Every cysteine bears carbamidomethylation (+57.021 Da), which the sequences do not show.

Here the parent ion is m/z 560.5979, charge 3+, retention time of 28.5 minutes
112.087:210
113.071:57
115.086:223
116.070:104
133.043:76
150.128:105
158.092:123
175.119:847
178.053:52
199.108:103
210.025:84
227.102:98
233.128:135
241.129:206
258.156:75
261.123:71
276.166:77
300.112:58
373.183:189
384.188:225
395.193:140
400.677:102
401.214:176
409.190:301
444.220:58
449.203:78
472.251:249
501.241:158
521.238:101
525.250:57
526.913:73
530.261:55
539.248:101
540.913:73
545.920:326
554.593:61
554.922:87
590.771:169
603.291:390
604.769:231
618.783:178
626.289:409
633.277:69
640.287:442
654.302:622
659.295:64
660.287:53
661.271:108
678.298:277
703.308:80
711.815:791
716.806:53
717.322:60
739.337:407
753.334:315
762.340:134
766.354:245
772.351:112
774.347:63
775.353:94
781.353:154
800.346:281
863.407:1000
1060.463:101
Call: TRDAGCRPYMAPER, 99%
Mods: only the fixed ones
Monoisotopic mass: 1678.7668 Da
Precursor error: +3.0 ppm
Matched intensity: 72%
Order not fixed by the main ion series: P12-E13
Fragment annotation: 863.41 y7, 175.12 y1, 711.82 y12^2, 654.30 y11^2, 640.29 b11^2, 603.29 y5, 753.33 b13^2, 409.19 b7^2, 800.35 b7-NH3, 472.25 y4, 766.35 y6, 604.77 b10^2, 384.19 y3-NH3, 112.09 immonium R-NH3, 241.13 b2-NH3, 373.18 b3, 618.78 y10^2, 401.21 y3, 501.24 b5, 781.35 y13-NH3^2, 233.13 int. PY-CO, 158.09 y1-NH3, 661.27 b6, 199.11 int. PE-CO, 400.68 b7-NH3^2, 1060.46 b9-NH3, 539.25 b9^2, 227.10 int. PE, 554.92 p-NH3^3, 703.31 y12-NH3^2, 449.20 b8-NH3^2, 133.04 immonium C(cam), 258.16 b2, 526.91 y13^3, 261.12 int. PY, 633.28 a6, 554.59 p-H2O^3, 444.22 b4

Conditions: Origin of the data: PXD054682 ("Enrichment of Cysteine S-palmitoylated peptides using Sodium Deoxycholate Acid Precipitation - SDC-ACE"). Species listed for the study: Acyrthosiphon pisum and Mus musculus. Experimental condition: material: tissue membrane protein fraction (pooled TMT mix of six tissues); tmt channels: kidney, heart, brain, liver, brown adipose tissue, white adipose tissue (2 replicates each), tissue mixture; extract: SDC-ACE enriched de-palmitoylated peptides; method: TMTpro labelling, high pH RP fractionation, Orbitrap Exploris 480, HCD; fraction: high pH fraction 01. Protein digestion was performed with trypsin. Acquired with HCD fragmentation.